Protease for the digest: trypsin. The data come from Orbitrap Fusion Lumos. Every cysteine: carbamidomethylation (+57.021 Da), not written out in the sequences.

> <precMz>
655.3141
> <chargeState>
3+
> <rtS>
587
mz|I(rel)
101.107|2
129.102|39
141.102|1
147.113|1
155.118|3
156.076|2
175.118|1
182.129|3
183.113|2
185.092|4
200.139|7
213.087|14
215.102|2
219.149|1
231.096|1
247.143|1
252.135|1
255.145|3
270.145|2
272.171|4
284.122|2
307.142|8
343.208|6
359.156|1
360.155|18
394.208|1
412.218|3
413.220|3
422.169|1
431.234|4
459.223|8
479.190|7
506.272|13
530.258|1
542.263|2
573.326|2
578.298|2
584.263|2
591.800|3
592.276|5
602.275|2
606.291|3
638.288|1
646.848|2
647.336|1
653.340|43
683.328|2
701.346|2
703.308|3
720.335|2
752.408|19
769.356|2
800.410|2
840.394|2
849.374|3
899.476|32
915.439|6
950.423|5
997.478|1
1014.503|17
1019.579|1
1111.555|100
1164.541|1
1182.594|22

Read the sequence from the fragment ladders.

Precursor m/z 655.3141 at 3+ works out to 1962.920 Da neutral mass.

y ions, from the C-terminus, starting at water plus a proton (19.018):
y1 147.113: +128.095 = K
y2 307.142: +160.029 = C(+57.02)
y3 422.169: +115.027 = D
y4 479.190: +57.021 = G
y5 592.276: +113.086 = L/I
y6 720.335: +128.059 = Q
y7 849.374: +129.039 = E
y8 950.423: +101.049 = T
From the end of the y ladder to the whole peptide (MH+): 1013.50 = a gap of unknown composition

Take a proton (1.007) as the start and read the b series from the N-terminus:
b? 602.275: +601.268 = a gap of unknown composition
b? 701.346: +99.071 = V
b? 800.410: +99.064 = V
b? 915.439: +115.029 = D
b? 1014.503: +99.064 = V

Combined: [601.268 Da]VVDVTEQLGDCK. These steps give only the mass of each gap. L = Leu or Ile.

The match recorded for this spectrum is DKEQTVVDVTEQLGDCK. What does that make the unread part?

- DKEQT: calculated 601.271, observed 601.268
Whole peptide: calculated 1962.920 Da, measured 1962.920.

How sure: 99%
Annotation: {"101.107": "imm. K", "129.102": "y1-H2O", "147.113": "y1", "231.096": "y4-H2O 2+", "307.142": "y2", "422.169": "y3", "479.190": "y4", "584.263": "b5-H2O", "592.276": "y5", "602.275": "b5", "683.328": "b6-H2O", "701.346": "b6", "703.308": "y6-NH3", "720.335": "y6", "800.410": "b7", "849.374": "y7", "915.439": "b8", "950.423": "y8", "997.478": "b9-NH3", "1014.503": "b9"}